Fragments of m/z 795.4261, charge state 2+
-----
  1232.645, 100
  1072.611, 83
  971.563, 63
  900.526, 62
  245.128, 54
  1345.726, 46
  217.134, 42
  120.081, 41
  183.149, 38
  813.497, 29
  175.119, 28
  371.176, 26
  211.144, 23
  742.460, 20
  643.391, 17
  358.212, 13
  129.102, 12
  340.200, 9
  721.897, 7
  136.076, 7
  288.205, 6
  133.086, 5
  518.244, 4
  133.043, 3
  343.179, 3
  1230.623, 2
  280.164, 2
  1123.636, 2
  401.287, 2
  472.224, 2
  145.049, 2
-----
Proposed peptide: FPLC[+57.0215]TASAVNQLLR (secure, 99%)
Modified residues: carbamidomethylation on C4
Formula: C70H116N20O20S
Share of listed intensity explained: 96%
Backbone bonds with an ion: 12 of 13
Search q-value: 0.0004
Protein: Uncharacterized protein (LMXM_34_4710, E9B700)
Species: Leishmania mexicana
Precursor neutral mass: 1588.838 Da
Order not shown by the fragments: N10-Q11
Assignments:
-----
  1232.645, 100 <y11>
  1072.611, 83 <y10>
  971.563, 63 <y9>
  900.526, 62 <y8>
  245.128, 54 <b2>
  1345.726, 46 <y12>
  217.134, 42 <a2>
  120.081, 41 <immonium F>
  183.149, 38 <PL-CO internal>
  813.497, 29 <y7>
  175.119, 28 <y1>
  371.176, 26 <PLC[+57.0215] internal>
  211.144, 23 <PL internal>
  742.460, 20 <y6>
  643.391, 17 <y5>
  358.212, 13 <b3>
  129.102, 12 <?>
  340.200, 9 <b3-H2O>
  721.897, 7 <y13^2>
  136.076, 7 <?>
  288.205, 6 <y2>
  133.086, 5 <?>
  518.244, 4 <b4>
  133.043, 3 <immonium C(cam)>
  343.179, 3 <?>
  1230.623, 2 <?>
  280.164, 2 <?>
  1123.636, 2 <?>
  401.287, 2 <y3>
  472.224, 2 <PLC[+57.0215]T internal>
  145.049, 2 <?>
-----

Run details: Organism of origin: Leishmania mexicana MHOM/GT/2001/U1103. Sample conditions: run type: fraction series; time: promastigote stage; material: deflagellated cell bodies; extract: detergent-soluble (1% octylglucoside supernatant); fraction: gel slice 3. Proteins were subjected to digestion with trypsin. The measurements were made on Q Exactive.